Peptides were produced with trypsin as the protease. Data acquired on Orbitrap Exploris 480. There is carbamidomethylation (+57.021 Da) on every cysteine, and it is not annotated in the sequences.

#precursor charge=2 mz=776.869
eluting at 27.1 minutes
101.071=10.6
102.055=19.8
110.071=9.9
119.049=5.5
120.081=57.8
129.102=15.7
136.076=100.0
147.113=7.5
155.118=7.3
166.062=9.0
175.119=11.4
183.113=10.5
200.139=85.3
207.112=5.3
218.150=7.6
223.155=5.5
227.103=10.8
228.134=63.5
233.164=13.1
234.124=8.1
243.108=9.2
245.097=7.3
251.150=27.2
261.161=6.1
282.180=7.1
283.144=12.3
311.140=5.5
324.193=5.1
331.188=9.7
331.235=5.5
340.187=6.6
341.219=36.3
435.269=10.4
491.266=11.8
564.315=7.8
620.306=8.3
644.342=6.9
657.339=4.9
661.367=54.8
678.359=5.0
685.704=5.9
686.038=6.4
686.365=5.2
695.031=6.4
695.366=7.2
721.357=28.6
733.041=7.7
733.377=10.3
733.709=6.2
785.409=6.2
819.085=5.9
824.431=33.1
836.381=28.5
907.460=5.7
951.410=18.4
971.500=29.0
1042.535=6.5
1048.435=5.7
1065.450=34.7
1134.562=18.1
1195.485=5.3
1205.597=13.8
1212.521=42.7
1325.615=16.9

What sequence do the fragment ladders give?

With a charge of 2+, the precursor at m/z 776.869 amounts to 1551.723 Da as a neutral molecule.

We read the y series from the C-terminus, starting from water plus a proton (19.018):
y1 147.113: +128.095 = K
y2 218.150: +71.037 = A
y3 331.235: +113.085 = L/I
y4 491.266: +160.031 = C(+57.02)
y5 620.306: +129.040 = E
y6 721.357: +101.051 = T
y7 836.381: +115.024 = possibly D
y8 951.410: +115.029 = D
y9 1065.450: +114.040 = N
y10 1212.521: +147.071 = F
y11 1325.615: +113.094 = L/I
Subtract the last y ion from the whole peptide (MH+): 227.12 = possibly L/I + N, or Q + V (order not shown)

The b ions, taken from the N-terminus, build up from a proton (1.007):
b2 228.134: +227.127 = possibly A + R, or L/I + N, or Q + V (order not shown)
b3 341.219: +113.085 = L/I

These singly charged ions give only part of the sequence: <gap 227.127>LFND<gap 115.024>TECLAK. Each L may be isoleucine.

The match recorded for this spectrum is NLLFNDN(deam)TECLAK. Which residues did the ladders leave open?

- NL: calculated 227.127, observed 227.127
- N(deam): calculated 115.027, observed 115.024
Whole peptide: calculated 1551.724 Da, measured 1551.723.

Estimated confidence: confident, 99%
Peak assignments:
147.113: y1 +K
218.150: y2 +A
331.235: y3 +L
491.266: y4 +C
620.306: y5 +E
721.357: y6 +T
836.381: y7 +N(deam)
951.410: y8 +D
1065.450: y9 +N
1212.521: y10 +F
1325.615: y11 +L
228.134: b2 +NL
341.219: b3 +L
129.102: y1-H2O
1048.435: y9-NH3
1195.485: y10-NH3
324.193: b3-NH3
200.139: a2
233.164: int LF-CO
261.161: int LF
102.055: immonium E
120.081: immonium F